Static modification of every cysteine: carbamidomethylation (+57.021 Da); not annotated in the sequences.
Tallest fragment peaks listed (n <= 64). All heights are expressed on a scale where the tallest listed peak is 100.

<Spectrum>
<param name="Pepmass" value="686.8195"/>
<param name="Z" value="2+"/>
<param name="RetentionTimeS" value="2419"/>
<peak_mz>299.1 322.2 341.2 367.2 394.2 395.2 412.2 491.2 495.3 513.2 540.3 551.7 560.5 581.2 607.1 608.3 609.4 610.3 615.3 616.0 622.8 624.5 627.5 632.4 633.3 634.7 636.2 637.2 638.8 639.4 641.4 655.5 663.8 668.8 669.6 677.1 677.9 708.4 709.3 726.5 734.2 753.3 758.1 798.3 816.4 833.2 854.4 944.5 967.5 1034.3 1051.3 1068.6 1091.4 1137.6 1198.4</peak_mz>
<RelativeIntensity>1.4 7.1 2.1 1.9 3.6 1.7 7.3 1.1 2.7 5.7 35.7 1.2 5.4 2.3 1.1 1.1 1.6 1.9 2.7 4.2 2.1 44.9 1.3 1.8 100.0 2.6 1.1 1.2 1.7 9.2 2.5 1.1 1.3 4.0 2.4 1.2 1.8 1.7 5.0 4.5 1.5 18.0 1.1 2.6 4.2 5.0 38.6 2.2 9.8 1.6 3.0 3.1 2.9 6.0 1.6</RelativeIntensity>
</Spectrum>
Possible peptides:
- GSCTLTNVW(diox)FR (confidence 0.90)
Modified residues: dioxidation on W9
Molecular formula: C59H89N17O19S
Error: +0.2 ppm
Explained intensity: 34%
Bonds covered: 7 of 10
Residues the ladder does not order: G1-C3, F10-R11
Assignments: {"322.2": "y2", "540.3": "y3", "639.4": "y4", "753.3": "y5", "854.4": "y6", "967.5": "y7", "1068.6": "y8", "833.2": "b8", "816.4": "b8-NH3"}

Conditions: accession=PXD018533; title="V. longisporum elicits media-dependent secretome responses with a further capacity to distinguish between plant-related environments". The biological material was derived from Verticillium longisporum. Conditions of this sample: strain: Vl43; material: culture supernatant (exoproteome); medium: simulated xylem medium; time: 4 days in test medium after 4 days pre-culture. Peptides were produced with trypsin as the protease. Peptides were fragmented with CID and the spectra were recorded on LTQ Orbitrap Velos. Expect fragment mass errors of up to 0.5 m/z.